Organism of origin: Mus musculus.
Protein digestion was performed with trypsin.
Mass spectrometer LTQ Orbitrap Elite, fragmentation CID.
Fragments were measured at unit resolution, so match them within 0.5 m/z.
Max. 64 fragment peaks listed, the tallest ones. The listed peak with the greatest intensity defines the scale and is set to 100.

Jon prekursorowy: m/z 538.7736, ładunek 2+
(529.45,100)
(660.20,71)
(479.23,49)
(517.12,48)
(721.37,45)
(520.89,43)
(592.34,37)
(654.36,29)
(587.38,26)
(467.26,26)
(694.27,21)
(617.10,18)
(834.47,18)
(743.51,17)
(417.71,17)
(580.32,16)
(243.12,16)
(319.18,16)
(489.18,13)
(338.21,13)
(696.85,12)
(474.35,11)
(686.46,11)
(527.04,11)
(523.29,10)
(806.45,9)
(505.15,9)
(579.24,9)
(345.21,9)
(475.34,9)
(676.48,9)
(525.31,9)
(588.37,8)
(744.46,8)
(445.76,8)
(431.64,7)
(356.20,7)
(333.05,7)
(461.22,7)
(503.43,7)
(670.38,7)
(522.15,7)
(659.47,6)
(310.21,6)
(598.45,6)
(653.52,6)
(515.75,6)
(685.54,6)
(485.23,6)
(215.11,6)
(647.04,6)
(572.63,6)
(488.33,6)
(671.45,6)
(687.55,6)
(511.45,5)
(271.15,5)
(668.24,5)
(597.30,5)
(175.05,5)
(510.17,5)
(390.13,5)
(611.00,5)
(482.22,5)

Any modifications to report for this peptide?
Yes. Reportable: carbamidomethylation on C6.

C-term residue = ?
That is arginine (R).

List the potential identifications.
ELIELC[Carbamidomethyl]SGR, probability 0.99

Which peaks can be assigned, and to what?
175.05: y1 | 243.12: b2 | 319.18: y3 | 338.21: b3-H2O | 356.20: b3 | 417.71: y7 2+ | 461.22: y4-H2O | 467.26: b4-H2O | 474.35: y8 2+ | 479.23: y4 | 485.23: b4 | 529.45: parent-H2O 2+ | 580.32: b5-H2O | 592.34: y5 | 598.45: b5 | 721.37: y6 | 834.47: y7